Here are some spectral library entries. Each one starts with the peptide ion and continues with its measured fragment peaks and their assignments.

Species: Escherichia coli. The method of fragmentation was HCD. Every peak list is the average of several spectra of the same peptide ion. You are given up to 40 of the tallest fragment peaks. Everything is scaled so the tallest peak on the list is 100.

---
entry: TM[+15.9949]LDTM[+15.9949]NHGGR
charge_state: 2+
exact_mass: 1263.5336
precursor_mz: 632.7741
msms:
  101.071: 41
  110.072: 15  # imm H
  129.102: 78
  147.113: 15
  150.055: 26
  151.063: 20
  157.098: 27
  175.120: 43  # y1
  185.093: 29  # b2-CH4SO
  214.054: 63
  239.150: 15
  240.135: 24
  249.091: 78  # b2
  289.162: 32  # y3
  426.222: 18  # y4
  508.733: 22  # y9++
  550.249: 16
  568.779: 36
  591.770: 17
  597.298: 21
  599.842: 100
  600.773: 65  # precursor-CH4SO++
  623.306: 17  # y6-CH4SO
  624.303: 24
  624.792: 21
  724.349: 25  # y7-CH4SO
  788.348: 21  # y7
  809.380: 85
  839.378: 26  # y8-CH4SO
  903.375: 27  # y8
  952.462: 41  # y9-CH4SO
  1016.459: 31  # y9
Confidence in the match: very high

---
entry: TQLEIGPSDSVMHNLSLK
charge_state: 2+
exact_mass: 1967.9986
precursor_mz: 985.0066
msms:
  147.113: 8  # y1
  195.077: 11
  212.103: 11  # b2-H2O
  215.139: 10
  217.135: 16
  229.155: 15
  230.114: 97  # b2
  244.130: 11
  245.131: 9
  343.199: 45  # b3
  344.208: 10  # b3 isotope
  347.229: 9  # y3
  356.218: 8  # int. LEI
  428.214: 33
  440.251: 10
  444.245: 8  # a4
  454.229: 11  # b4-H2O
  455.215: 8  # b4-NH3
  472.241: 51  # b4
  529.267: 9
  574.357: 10  # y5
  581.369: 9
  664.336: 8  # y12++
  692.848: 14  # y13++
  711.415: 17  # y6
  749.391: 10  # y14++
  842.454: 17  # y7
  863.449: 15
  863.951: 48
  864.452: 59
  870.446: 11  # y16++
  1028.553: 16  # y9
  1327.669: 47  # y12
  1352.636: 9
  1366.677: 9  # y13-H2O
  1367.669: 10  # y13-NH3
  1384.691: 100  # y13
  1497.776: 30  # y14
  1626.814: 12  # y15
  1739.898: 8  # y16
Confidence in the match: very high

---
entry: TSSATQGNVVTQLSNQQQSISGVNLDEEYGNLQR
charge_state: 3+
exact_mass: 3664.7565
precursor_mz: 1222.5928
msms:
  138.055: 15
  175.119: 46  # y1
  230.114: 21  # int. TQ
  240.098: 17
  257.125: 19  # int. QQ
  303.178: 39  # y2
  329.147: 19  # b4-H2O
  412.181: 12
  416.262: 30  # y3
  430.193: 14  # b5-H2O
  458.200: 14  # int. SNQQ
  500.248: 13
  530.307: 19  # y4
  540.242: 12
  558.253: 18  # b6-H2O
  576.265: 14  # b6
  587.329: 75  # y5
  682.325: 13
  747.331: 13  # b8
  750.391: 65  # y6
  800.391: 12
  810.379: 15
  811.367: 20
  829.378: 21  # b9-NH3
  846.399: 46  # b9
  879.431: 38  # y7
  910.438: 18
  911.429: 14
  928.447: 23  # b10-NH3
  945.466: 26  # b10
  1008.477: 49  # y8
  1123.505: 68  # y9
  1236.589: 32  # y10
  1333.606: 13  # y11-NH3
  1350.631: 100  # y11
  1449.702: 17  # y12
  1506.724: 47  # y13
  1593.755: 87  # y14
  1706.831: 15  # y15
  1793.874: 23  # y16
Confidence in the match: very high

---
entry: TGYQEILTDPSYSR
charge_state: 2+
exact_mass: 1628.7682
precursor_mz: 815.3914
msms:
  120.081: 9
  129.102: 8
  130.086: 4
  136.076: 60  # imm Y
  147.113: 7
  159.077: 4  # b2
  175.119: 14  # y1
  181.097: 4
  197.129: 4  # int. LT-H2O
  215.139: 9  # int. LT
  240.098: 4  # int. QE-H2O
  242.150: 5
  243.133: 7  # int. EI
  258.108: 13  # int. QE
  265.118: 8
  292.129: 14  # int. YQ
  293.111: 12
  322.139: 11  # b3
  339.166: 7
  359.203: 9
  371.193: 6  # int. QEI
  421.172: 5  # int. YQE
  422.156: 12
  450.198: 8  # b4
  561.228: 5  # b5-H2O
  579.240: 15  # b5
  609.299: 100  # y5
  688.364: 5
  692.324: 6  # b6
  724.327: 11  # y6
  787.426: 5
  825.373: 25  # y7
  886.503: 4
  926.348: 11
  938.457: 41  # y8
  997.390: 10
  1051.542: 23  # y9
  1098.439: 13
  1180.585: 18  # y10
  1308.644: 4  # y11
Confidence in the match: very high